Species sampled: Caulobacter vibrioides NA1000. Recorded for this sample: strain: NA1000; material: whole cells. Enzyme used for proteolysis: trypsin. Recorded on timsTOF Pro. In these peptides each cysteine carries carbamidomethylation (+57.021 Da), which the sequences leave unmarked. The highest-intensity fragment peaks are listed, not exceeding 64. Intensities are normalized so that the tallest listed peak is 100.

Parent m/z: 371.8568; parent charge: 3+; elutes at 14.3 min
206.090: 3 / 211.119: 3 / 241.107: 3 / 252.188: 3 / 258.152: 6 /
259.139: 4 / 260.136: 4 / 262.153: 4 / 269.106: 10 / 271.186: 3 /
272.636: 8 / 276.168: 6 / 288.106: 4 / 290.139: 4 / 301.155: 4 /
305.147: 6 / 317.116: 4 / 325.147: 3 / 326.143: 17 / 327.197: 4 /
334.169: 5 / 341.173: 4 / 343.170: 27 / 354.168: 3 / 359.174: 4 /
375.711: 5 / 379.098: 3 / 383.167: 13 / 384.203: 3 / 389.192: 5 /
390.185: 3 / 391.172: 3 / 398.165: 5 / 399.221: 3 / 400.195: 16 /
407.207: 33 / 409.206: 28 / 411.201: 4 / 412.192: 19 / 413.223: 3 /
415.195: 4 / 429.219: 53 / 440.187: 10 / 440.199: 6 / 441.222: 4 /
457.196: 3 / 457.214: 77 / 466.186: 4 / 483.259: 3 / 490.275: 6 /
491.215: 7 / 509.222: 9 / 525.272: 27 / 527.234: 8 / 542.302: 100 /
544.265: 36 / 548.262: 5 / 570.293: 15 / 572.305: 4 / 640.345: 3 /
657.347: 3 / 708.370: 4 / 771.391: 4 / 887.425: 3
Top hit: RADGGIHMTR [0.99]
Formula: C44H76N18O14S; Bond coverage: 6 of 9; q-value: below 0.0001; Source protein: Helix-turn-helix DNA-binding protein RodZ (rodZ, A0A0H3C4V7); Residues: 280-289; Protein's organism: Caulobacter vibrioides; Precursor neutral mass: 1112.549 Da
Fragment matches:
y2 276.17
y3 407.21
y4 544.27
y4^2 272.64
y5 657.35
y7 771.39
b3 343.17
b4 400.20
b5 457.21
b6 570.29
y2-18 258.15
y2-17 259.14
y3-18 389.19
y3-17 390.19
y4-17 527.23
b2-17 211.12
b3-17 326.14
b4-17 383.17
b5-17 440.19
a5 429.22
a6 542.30
internal HM 269.11